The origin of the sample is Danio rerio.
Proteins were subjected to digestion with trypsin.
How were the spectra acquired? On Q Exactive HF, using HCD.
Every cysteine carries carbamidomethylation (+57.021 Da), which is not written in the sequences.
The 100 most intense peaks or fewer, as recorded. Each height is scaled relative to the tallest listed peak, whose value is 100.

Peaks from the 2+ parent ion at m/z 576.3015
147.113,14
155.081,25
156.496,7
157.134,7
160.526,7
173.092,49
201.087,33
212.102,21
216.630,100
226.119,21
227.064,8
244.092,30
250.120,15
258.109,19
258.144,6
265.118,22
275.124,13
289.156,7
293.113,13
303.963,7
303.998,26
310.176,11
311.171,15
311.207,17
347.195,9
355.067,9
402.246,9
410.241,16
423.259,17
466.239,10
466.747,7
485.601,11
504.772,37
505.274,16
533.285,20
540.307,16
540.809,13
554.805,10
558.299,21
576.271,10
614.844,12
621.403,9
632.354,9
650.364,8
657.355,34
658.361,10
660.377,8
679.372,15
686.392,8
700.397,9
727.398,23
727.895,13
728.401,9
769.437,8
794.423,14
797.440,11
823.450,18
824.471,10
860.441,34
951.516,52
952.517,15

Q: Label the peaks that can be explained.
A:
y1	147.113
y2	310.176
y3	423.259
y5	621.403
y5(2+)	311.207
y7	823.450
y9	951.516
b2	201.087
b3	258.109
a2	173.092
y9 isotope	952.517

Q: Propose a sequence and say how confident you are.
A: {"AEGASDVVLYK": "very high, 99%"}

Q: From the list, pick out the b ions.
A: b2 and b3.

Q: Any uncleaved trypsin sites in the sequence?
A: Missed sites: 0.